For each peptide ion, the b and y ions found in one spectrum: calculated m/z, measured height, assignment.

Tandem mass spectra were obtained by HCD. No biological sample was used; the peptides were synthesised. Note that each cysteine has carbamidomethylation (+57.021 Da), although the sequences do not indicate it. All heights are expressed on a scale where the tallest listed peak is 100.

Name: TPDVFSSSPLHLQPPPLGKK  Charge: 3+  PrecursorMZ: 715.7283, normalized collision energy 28
147.113|10%[y1]  199.108|15%[b2]  314.135|45%[b3]  332.229|4%[y3]  368.739|2%[y7++]  413.203|40%[b4]  557.840|3%[y10++]  560.271|13%[b5]  584.785|15%[b11++]  639.419|9%[y6]
641.327|14%[b12++]  662.909|11%[y12++]  705.357|16%[b13++]  706.425|11%[y13++]  736.472|74%[y7]  749.941|17%[y14++]  793.457|62%[y15++]  821.368|2%[b8]  864.530|7%[y8]  866.991|100%[y16++]
916.525|23%[y17++]  974.039|24%[y18++]  977.614|8%[y9]  1022.565|3%[y19++]  1031.504|7%[b10]  1114.673|3%[y10]

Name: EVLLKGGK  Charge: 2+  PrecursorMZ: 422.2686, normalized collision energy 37
147.113|100%[y1]  204.134|26%[y2]  229.118|40%[b2]  261.156|67%[y3]  389.251|50%[y4]  502.335|34%[y5]  615.419|24%[y6]

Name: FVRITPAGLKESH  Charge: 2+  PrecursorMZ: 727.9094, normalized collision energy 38
156.077|100%[y1]  243.109|49%[y2]  247.144|5%[b2]  372.151|11%[y3]  393.237|1%[b7++]  403.245|14%[b3]  421.748|2%[b8++]  500.246|7%[y4]  516.329|2%[b4]  604.841|1%[y11++]
606.859|9%[b11++]  613.330|1%[y5]  617.377|8%[b5]  650.375|4%[b12++]  670.352|3%[y6]  741.389|1%[y7]  785.467|5%[b7]  838.442|5%[y8]  842.488|19%[b8]  939.489|1%[y9]
955.572|20%[b9]  1083.667|15%[b10]  1212.710|13%[b11]  1299.742|4%[b12]

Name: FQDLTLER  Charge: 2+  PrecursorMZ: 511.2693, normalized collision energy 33
175.119|18%[y1]  259.650|1%[y4++]  276.134|27%[b2]  304.162|6%[y2]  391.161|15%[b3]  417.246|12%[y3]  437.735|3%[y7++]  518.293|27%[y4]  631.377|28%[y5]  718.377|1%[b6]
746.404|100%[y6]  874.463|12%[y7]

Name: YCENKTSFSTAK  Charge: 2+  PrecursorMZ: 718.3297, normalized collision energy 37
147.113|91%[y1]  218.150|86%[y2]  319.198|41%[y3]  324.101|99%[b2]  371.193|3%[y7++]  406.230|55%[y4]  453.144|23%[b3]  492.261|6%[y9++]  553.298|35%[y5]  556.783|4%[y10++]
567.187|15%[b4]  636.798|39%[y11++]  640.330|72%[y6]  695.282|6%[b5]  741.378|100%[y7]  796.329|14%[b6]  869.473|47%[y8]  883.361|8%[b7]  983.516|47%[y9]  1030.430|8%[b8]
1112.558|43%[y10]  1272.589|8%[y11]

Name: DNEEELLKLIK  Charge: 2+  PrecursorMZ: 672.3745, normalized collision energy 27
147.113|79%[y1]  230.077|77%[b2]  260.197|41%[y2]  359.120|48%[b3]  373.281|48%[y3]  486.238|7%[b8++]  488.162|23%[b4]  493.318|9%[y8++]  501.376|48%[y4]  542.780|8%[b9++]
557.840|58%[y9++]  614.460|40%[y5]  614.861|100%[y10++]  617.205|24%[b5]  727.544|57%[y6]  730.289|31%[b6]  843.373|33%[b7]  856.587|80%[y7]  971.468|11%[b8]  985.629|83%[y8]
1084.552|60%[b9]  1114.672|46%[y9]  1197.636|44%[b10]

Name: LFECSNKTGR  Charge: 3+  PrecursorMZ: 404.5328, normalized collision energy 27
175.119|16%[y1]  232.140|6%[y2]  261.160|7%[b2]  331.683|2%[y6++]  333.188|13%[y3]  411.698|31%[y7++]  461.283|6%[y4]  476.219|51%[y8++]  549.753|100%[y9++]  575.326|5%[y5]
662.358|13%[y6]  822.389|13%[y7]